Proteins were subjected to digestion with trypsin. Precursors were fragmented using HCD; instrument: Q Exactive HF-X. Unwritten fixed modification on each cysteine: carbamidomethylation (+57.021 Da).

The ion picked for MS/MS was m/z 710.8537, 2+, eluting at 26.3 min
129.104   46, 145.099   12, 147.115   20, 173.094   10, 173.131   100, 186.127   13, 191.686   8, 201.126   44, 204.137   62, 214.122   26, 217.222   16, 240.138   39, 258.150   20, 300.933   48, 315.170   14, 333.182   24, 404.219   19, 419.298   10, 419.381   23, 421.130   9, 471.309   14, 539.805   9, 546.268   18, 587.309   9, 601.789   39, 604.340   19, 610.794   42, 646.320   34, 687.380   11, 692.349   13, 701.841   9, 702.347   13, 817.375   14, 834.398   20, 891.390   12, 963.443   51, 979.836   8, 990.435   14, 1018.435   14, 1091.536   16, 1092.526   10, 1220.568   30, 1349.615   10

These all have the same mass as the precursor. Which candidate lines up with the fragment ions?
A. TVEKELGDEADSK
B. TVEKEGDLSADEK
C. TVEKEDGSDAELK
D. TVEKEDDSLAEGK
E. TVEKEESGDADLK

D
b and y ions matched to peaks: 9 for A, 9 for B, 9 for C, 13 for D and 9 for E.

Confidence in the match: 0.99
Peak labels: y1 at 147.115 | y2 at 204.137 | y3 at 333.182 | y4 at 404.219 | y6 at 604.340 | y8 at 834.398 | y9 at 963.443 | y10 at 1091.536 | y10++ at 546.268 | y11 at 1220.568 | y11++ at 610.794 | b2 at 201.126 | b5 at 587.309 | b6 at 702.347 | b7 at 817.375 | y1-H2O at 129.104 | y2-H2O at 186.127 | y3-H2O at 315.170 | y11-H2O++ at 601.789 | a2 at 173.131 | p-H2O++ at 701.841 | EK-H2O internal at 240.138 | EK internal at 258.150